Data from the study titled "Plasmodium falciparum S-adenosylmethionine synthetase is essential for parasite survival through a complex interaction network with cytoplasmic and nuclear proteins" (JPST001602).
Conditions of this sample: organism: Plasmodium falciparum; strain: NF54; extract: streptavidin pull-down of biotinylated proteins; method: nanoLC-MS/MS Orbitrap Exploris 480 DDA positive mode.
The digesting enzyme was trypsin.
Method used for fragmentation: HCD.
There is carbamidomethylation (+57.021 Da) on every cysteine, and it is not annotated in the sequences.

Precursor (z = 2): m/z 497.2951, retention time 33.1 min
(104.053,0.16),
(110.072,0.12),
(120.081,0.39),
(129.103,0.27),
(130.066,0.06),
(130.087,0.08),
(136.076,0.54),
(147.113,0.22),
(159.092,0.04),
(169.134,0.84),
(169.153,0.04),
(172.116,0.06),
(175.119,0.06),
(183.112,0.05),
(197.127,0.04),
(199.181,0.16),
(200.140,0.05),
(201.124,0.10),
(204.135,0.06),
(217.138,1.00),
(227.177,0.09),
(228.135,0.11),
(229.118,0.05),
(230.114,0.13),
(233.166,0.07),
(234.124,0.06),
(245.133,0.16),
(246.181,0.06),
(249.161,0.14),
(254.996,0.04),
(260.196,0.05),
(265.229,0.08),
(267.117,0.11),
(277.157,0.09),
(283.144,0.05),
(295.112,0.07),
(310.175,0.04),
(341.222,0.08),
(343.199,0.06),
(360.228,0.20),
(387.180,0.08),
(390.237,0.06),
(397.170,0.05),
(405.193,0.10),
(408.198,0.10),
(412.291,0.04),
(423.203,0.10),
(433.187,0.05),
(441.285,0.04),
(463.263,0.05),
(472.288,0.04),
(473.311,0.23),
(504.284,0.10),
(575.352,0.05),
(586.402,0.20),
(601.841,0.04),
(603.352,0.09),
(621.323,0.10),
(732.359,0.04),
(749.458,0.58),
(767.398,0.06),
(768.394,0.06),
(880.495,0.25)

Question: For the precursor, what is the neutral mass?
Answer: The calculation (m/z − 1.00728) × 2 returns 992.576 Da.

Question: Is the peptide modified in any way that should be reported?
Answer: Nope.

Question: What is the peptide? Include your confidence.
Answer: IMYLLNVK
Certainty: secure, 99%

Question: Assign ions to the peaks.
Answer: y1 at 147.11 | y2 at 246.18 | y3 at 360.23 | y4 at 473.31 | y5 at 586.40 | y6 at 749.46 | y7 at 880.50 | b2 at 245.13 | b3 at 408.20 | y1-H2O at 129.10 | y1-NH3 at 130.09 | y3-NH3 at 343.20 | a2 at 217.14 | int. LL-CO at 199.18 | int. LN-CO at 200.14 | int. LL at 227.18 | int. LN at 228.14 | int. YL-CO at 249.16 | int. MY-CO at 267.12 | int. YL at 277.16 | int. MY at 295.11 | int. LLN at 341.22 | int. YLLN at 504.28 | imm(M) at 104.05 | imm(Y) at 136.08

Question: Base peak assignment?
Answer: Peak m/z 217.138 -> a2: the first 2 residues (IM), charge 1+, minus CO.

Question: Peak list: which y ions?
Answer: y1, y2, y3, y4, y5, y6 and y7.

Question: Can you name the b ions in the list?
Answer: b2 and b3.